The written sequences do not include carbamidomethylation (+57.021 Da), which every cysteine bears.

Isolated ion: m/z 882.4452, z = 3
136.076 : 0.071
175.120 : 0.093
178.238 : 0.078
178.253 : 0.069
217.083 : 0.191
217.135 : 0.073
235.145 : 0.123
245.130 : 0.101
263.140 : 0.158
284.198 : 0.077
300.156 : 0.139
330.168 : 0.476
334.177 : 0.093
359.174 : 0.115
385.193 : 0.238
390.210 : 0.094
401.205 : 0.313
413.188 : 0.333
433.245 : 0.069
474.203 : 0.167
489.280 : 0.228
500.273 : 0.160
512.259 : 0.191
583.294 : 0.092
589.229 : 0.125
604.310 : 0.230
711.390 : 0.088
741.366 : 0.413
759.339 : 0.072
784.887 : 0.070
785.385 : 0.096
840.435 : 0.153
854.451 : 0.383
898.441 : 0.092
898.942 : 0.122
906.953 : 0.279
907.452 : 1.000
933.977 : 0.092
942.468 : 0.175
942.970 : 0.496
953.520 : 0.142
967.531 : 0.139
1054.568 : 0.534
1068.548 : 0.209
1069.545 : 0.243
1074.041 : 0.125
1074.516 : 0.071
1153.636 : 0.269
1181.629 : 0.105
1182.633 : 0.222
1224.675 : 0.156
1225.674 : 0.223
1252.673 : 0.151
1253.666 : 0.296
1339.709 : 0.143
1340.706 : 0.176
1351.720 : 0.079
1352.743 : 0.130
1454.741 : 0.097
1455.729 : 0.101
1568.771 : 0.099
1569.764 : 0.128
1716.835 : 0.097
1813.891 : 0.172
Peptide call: TDLAVYVAPFNDDAVSILHDVNTR
Chance of being right: 0.99
PTMs: none
Molecular formula: C117H181N31O39
Mass error: +0.2 ppm
Intensity explained: 57%
Cleavages seen: 19 of 23
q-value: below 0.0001
Precursor neutral mass: 2644.314 Da
Identified fragments:
136.076 : 0.071 Y immonium
175.120 : 0.093 y1
178.238 : 0.078 ?
178.253 : 0.069 ?
217.083 : 0.191 b2
217.135 : 0.073 int. PF-CO
235.145 : 0.123 int. VY-CO
245.130 : 0.101 int. PF
263.140 : 0.158 int. VY
284.198 : 0.077 int. LAV
300.156 : 0.139 int. DLA
330.168 : 0.476 b3
334.177 : 0.093 int. AVY
359.174 : 0.115 int. PFN
385.193 : 0.238 ?
390.210 : 0.094 y3
401.205 : 0.313 b4
413.188 : 0.333 ?
433.245 : 0.069 int. AVYV
474.203 : 0.167 int. PFND
489.280 : 0.228 y4
500.273 : 0.160 b5
512.259 : 0.191 ?
583.294 : 0.092 ?
589.229 : 0.125 int. PFNDD
604.310 : 0.230 y5
711.390 : 0.088 ?
741.366 : 0.413 y6
759.339 : 0.072 ?
784.887 : 0.070 y14^2
785.385 : 0.096 y14^2 M+1
840.435 : 0.153 ?
854.451 : 0.383 y7
898.441 : 0.092 y16-NH3^2
898.942 : 0.122 y16-NH3^2 M+1
906.953 : 0.279 y16^2
907.452 : 1.000 ?
933.977 : 0.092 ?
942.468 : 0.175 y17^2
942.970 : 0.496 ?
953.520 : 0.142 ?
967.531 : 0.139 y8
1054.568 : 0.534 y9
1068.548 : 0.209 ?
1069.545 : 0.243 ?
1074.041 : 0.125 ?
1074.516 : 0.071 ?
1153.636 : 0.269 y10
1181.629 : 0.105 ?
1182.633 : 0.222 ?
1224.675 : 0.156 y11
1225.674 : 0.223 y11 M+1
1252.673 : 0.151 ?
1253.666 : 0.296 ?
1339.709 : 0.143 y12
1340.706 : 0.176 y12 M+1
1351.720 : 0.079 ?
1352.743 : 0.130 ?
1454.741 : 0.097 y13
1455.729 : 0.101 ?
1568.771 : 0.099 y14
1569.764 : 0.128 y14 M+1
1716.835 : 0.097 ?
1813.891 : 0.172 ?

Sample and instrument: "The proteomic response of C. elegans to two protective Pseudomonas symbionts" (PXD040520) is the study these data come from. Source organism: Caenorhabditis elegans. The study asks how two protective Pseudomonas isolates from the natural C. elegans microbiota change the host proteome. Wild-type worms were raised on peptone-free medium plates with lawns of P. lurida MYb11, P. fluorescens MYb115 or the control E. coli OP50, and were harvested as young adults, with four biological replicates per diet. The sample: material: whole body; genotype: wild type; treatment: Escherichia coli OP50 (control); time: 12 h post L4 (young adult); medium: peptone-free medium plates. The protease used was trypsin. Fragmentation: HCD; instrument: Orbitrap Fusion Lumos.